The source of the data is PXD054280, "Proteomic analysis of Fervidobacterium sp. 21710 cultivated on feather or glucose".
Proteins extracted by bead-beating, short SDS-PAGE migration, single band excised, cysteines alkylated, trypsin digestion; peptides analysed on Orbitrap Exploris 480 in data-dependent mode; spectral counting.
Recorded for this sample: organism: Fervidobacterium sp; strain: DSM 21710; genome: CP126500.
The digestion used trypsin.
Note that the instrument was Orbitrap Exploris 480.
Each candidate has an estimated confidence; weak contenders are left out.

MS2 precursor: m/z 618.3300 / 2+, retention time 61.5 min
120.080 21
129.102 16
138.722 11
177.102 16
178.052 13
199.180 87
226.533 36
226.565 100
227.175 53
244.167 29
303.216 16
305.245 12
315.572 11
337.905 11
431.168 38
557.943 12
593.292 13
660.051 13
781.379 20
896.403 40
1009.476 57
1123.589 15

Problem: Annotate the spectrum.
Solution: 244.167 is y2, 593.292 is y5, 781.379 is y7, 896.403 is y8, 1009.476 is y9, 227.175 is b2, 129.102 is y1-H2O, 199.180 is a2, 120.080 is imm F

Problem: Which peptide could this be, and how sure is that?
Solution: ILIDSTSDFPK
Confidence in the match: 0.85
Other candidates: ILLDSTSDFPK (0.15)
The I/L forms fit the peaks equally well.

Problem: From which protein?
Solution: DegV family protein (ENT78_06810, A0A7V4KDT4, Fervidobacterium pennivorans), residues 9 to 19; number of other genes with the same peptide: 3.

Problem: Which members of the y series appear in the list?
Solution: y2, y5, y7, y8 and y9.

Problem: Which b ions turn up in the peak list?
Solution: b2.

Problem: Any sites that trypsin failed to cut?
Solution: None.